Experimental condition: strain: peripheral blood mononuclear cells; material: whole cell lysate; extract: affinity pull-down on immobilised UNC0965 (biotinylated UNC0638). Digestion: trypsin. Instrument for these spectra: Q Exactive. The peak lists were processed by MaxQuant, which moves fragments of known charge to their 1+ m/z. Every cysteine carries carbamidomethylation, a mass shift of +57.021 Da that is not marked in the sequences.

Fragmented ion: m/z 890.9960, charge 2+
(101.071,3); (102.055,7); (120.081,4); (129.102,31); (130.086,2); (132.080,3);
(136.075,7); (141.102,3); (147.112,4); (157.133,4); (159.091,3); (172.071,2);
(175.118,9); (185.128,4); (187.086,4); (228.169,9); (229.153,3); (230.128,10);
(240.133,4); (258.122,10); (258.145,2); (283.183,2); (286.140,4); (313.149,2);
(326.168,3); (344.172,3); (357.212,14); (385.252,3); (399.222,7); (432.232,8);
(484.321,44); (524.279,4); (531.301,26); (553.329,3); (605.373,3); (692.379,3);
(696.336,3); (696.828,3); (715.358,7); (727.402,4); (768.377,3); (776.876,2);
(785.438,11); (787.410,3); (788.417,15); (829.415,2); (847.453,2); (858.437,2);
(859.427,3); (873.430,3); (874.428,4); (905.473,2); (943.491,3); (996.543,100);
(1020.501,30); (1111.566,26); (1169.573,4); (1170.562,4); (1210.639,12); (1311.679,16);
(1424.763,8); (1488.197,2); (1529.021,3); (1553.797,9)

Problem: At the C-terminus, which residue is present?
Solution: Leucine or isoleucine [L/I].

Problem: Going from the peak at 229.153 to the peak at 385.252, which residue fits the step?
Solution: Spacing 156.099 -> arginine (R), residue mass 156.101.

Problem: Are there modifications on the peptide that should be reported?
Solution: No, none to report.

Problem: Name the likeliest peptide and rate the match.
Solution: VKELTVDPTAAGDVRPI
Confidence: confident

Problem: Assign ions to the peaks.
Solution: 229.153 = y2, 385.252 = y3, 484.321 = y4, 727.402 = y7, 996.543 = y10, 1111.566 = y11, 1210.639 = y12, 1311.679 = y13, 1424.763 = y14, 1553.797 = y15, 228.169 = b2, 357.212 = b3, 785.438 = b7, 553.329 = b5-H2O, 240.133 = internal KE-H2O, 258.145 = internal KE, 102.055 = immonium E

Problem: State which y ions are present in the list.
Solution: y2, y3, y4, y7, y10, y11, y12, y13, y14 and y15.

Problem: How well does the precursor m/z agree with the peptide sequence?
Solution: theoretical_mz=890.9938; error=+2.5 ppm.

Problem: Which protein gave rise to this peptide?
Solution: Kinesin-like protein KIF2A (KIF2A, O00139), residues 550 to 566.